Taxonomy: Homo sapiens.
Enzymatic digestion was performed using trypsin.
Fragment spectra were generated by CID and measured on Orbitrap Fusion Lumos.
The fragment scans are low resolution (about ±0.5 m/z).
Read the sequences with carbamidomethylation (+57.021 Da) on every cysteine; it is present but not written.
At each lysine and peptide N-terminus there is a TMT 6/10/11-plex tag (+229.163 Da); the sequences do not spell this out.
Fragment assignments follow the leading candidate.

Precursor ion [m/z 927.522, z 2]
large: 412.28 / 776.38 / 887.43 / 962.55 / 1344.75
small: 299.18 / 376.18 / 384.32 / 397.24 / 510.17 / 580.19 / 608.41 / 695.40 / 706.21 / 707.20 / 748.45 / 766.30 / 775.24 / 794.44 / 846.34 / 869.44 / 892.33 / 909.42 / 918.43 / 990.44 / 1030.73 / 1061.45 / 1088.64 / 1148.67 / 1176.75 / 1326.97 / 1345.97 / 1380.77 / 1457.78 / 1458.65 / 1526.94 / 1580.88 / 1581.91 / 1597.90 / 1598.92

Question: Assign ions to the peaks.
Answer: y1 at 376.18, y3 at 580.19, y4 at 766.30, y6 at 962.55, y7 at 1061.45, y8 at 1148.67, y10 at 1344.75, y11 at 1457.78, b1 at 397.24, b2 at 510.17, b4 at 706.21, b6 at 892.33, b8 at 1088.64, y4-H2O at 748.45, b2-H3PO4 at 412.28, b4-H3PO4 at 608.41, b5-H3PO4 at 695.40, b5-H2O at 775.24, b5-NH3 at 776.38, b6-H3PO4 at 794.44, b8-H3PO4 at 990.44, b9-H3PO4 at 1176.75, b11-H3PO4 at 1380.77, parent-H2O++ at 918.43, b4 isotope at 707.20, y11 isotope at 1458.65

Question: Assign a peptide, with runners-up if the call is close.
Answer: S[Phospho]LPVSVPVWGFK (very strong)